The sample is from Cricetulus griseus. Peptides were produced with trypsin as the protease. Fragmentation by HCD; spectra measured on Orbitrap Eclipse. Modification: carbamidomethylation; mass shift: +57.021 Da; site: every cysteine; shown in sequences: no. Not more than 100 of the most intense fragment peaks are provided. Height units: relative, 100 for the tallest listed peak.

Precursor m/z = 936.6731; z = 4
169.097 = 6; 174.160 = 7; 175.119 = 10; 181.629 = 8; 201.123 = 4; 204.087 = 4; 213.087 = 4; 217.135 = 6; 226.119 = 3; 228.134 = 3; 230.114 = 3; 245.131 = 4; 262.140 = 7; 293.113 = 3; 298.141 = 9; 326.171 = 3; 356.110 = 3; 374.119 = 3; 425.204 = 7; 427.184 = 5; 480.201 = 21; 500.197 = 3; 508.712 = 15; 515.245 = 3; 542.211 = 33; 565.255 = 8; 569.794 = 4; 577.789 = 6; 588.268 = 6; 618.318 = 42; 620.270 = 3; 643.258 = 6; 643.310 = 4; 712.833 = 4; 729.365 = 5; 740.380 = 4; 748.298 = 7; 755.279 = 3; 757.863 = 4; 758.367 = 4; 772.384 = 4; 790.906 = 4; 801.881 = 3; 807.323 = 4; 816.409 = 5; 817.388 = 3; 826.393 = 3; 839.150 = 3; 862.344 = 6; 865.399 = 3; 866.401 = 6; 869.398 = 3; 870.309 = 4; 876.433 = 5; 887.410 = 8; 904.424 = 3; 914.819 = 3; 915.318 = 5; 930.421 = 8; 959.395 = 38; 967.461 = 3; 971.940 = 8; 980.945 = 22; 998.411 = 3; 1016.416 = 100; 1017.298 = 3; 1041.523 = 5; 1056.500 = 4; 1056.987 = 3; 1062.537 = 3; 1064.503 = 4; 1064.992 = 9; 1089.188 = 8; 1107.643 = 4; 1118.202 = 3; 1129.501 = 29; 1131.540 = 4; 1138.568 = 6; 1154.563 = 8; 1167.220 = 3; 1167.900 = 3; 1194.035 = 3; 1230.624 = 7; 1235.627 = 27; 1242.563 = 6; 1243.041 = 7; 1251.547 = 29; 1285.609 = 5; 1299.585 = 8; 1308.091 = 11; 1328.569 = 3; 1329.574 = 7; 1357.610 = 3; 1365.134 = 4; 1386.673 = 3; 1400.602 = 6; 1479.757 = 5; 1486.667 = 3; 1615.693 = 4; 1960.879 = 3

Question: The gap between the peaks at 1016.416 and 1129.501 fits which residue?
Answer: The two peaks differ by 113.085; this matches leucine or isoleucine (L/I), residue mass 113.084.

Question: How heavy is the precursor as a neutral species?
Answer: The value is 3742.663 Da, the product of (m/z − 1.00728) and 4.

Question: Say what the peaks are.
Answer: 262.140 (y2 +DK) | 425.204 (y3 +Y) | 588.268 (y4 +Y) | 748.298 (y5 +C) | 862.344 (y6 +N) | 959.395 (y7 +P) | 480.201 (y7++) | 1016.416 (y8 +G) | 508.712 (y8++) | 1129.501 (y9 +L) | 565.255 (y9++) | 1357.610 (y11 +DL) | 1486.667 (y12 +E) | 1615.693 (y13 +E) | 515.245 (b5) | 772.384 (b7 +EK) | 887.410 (b8 +D) | 1154.563 (b11 +PAV) | 577.789 (b11++) | 1285.609 (b12 +M) | 643.310 (b12++) | 757.863 (b14++ +TQ) | 930.421 (b17++ +SEE) | 1960.879 (b18 +T) | 980.945 (b18++) | 1064.992 (b20++ +PA) | 1194.035 (b22++ +EE) | 1251.547 (b23++ +D) | 1308.091 (b24++ +L) | 998.411 (y8-H2O) | 500.197 (y8-NH3++) | 869.398 (b8-H2O) | 971.940 (b18-H2O++) | 1243.041 (b23-NH3++) | 1299.585 (b24-NH3++) | 169.097 (PA internal) | 213.087 (DP internal) | 230.114 (TQ internal) | 298.141 (PAE internal) | 356.110 (EED-H2O internal) | 374.119 (EED internal) | 427.184 (PAEE internal) | 542.211 (PAEED internal) | 758.367 (b14++ isotope)

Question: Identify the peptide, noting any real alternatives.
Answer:
  AEKGEEKDPAVMTQSEETPAEEDLLGPNCYYDK (0.99)

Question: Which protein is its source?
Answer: Protein LSM14 homolog B isoform X2 (Lsm14b, A0A9J7G450), residues 321 to 353 (other genes whose proteins hold it: 2).

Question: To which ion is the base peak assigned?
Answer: mz=1016.416; ion=y8; description=the last 8 residues (GPNCYYDK), charge 1+